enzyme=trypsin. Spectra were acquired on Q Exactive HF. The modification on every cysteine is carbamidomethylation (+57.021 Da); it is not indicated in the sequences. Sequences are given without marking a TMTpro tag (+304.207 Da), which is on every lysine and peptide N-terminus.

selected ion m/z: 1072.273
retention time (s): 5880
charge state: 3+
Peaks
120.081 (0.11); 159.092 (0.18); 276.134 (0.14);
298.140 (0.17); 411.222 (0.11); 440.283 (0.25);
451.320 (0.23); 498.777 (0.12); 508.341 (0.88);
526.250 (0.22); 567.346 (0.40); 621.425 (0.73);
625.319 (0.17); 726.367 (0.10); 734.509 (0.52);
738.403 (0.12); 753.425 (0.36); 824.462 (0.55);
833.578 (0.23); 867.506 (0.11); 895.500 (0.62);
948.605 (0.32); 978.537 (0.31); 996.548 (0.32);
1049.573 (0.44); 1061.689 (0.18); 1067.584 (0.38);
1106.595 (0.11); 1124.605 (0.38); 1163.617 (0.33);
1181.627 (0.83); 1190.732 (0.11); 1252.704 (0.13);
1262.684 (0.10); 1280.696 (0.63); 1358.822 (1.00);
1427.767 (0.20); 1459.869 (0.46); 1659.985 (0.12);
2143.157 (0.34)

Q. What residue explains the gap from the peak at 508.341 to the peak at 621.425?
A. The gap equals 113.084 and corresponds to leucine or isoleucine (L/I), which has a residue mass of 113.084.

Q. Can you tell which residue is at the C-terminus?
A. Lysine, written K.

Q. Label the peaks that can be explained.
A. 451.320 y1+, 508.341 y2+, 621.425 y3+, 734.509 y4+, 833.578 y5+, 948.605 y6+, 1061.689 y7+, 1190.732 y8+, 1358.822 y10+, 1459.869 y11+, 1659.985 y13+, 567.346 b2+, 753.425 b3+, 824.462 b4+, 895.500 b5+, 996.548 b6+, 1067.584 b7+, 1124.605 b8+, 1181.627 b9+, 1280.696 b10+, 1427.767 b11+, 978.537 b6-H2O+, 1049.573 b7-H2O+, 1106.595 b8-H2O+, 1163.617 b9-H2O+, 1262.684 b10-H2O+, 440.283 a1+, 867.506 a5+, 1252.704 a10+, 276.134 internal FQ, 298.140 internal PAE, 411.222 internal PAEI, 526.250 internal PAEID, 625.319 internal PAEIDV, 120.081 imm. F, 159.092 imm. W

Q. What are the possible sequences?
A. YVWAATAGGVFQSITPAEIDVIIGK (secure)

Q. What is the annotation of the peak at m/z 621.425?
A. m/z: 621.425 | Ion: y3+ | Description: the last 3 residues (IGK), charge 1+

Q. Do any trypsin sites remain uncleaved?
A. No.